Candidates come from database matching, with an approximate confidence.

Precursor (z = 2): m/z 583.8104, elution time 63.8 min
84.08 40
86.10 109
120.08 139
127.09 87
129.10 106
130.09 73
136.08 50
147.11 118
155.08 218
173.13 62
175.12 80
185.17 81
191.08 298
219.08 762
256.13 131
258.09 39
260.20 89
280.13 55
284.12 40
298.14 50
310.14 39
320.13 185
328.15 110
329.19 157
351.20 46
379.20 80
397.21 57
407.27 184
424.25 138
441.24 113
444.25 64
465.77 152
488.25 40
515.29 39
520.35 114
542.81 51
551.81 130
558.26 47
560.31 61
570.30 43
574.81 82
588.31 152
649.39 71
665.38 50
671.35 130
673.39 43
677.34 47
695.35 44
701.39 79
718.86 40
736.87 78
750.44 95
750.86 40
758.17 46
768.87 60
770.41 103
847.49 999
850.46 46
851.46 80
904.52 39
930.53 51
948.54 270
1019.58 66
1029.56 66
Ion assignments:
m/z 847.49: y7
m/z 219.08: b2
m/z 191.08: a2
m/z 948.54: y8
m/z 155.08: b2-CH4SO
m/z 320.13: b3
m/z 407.27: y3
m/z 588.31: int PTEIF
m/z 465.77: y8-H2O^2
m/z 120.08: Imm-F
m/z 424.25: y7^2
m/z 256.13: b3-CH4SO
m/z 551.81: precursor-CH4SO^2
m/z 147.11: y1
m/z 520.35: y4
m/z 441.24: int PTEI
m/z 328.15: int PTE
m/z 86.10: Imm-L/I
m/z 129.10: y1-H2O
m/z 750.44: y6
m/z 260.20: y2
m/z 574.81: precursor-H2O^2
m/z 701.39: int PTEIFL
m/z 130.09: y1-NH3
m/z 649.39: y5
m/z 1019.58: y9
m/z 930.53: y8-H2O
m/z 84.08: Imm-K-NH3
m/z 310.14: int PTE-H2O
Rank 1: M[Oxidation]ATPTEIFLK
Probability: 99%
PTMs: oxidation on M1; Precursor mass error: +0.8 ppm; Matched intensity: 70%; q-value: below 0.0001; Protein: Puromycin-sensitive aminopeptidase (KIW84_070865, A0A9D4ZV57); Position in protein: 95-104; Neutral mass: 1165.606 Da; Order not fixed by the main ion series: none

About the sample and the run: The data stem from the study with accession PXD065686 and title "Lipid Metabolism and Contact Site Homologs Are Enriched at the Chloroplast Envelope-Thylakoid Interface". The biological material was derived from Lathyrus oleraceus. Recorded for this sample: material: chloroplast membrane fraction; extract: sucrose gradient membrane fraction, in-gel tryptic digest. Protease used: trypsin. Instrument: Orbitrap Eclipse.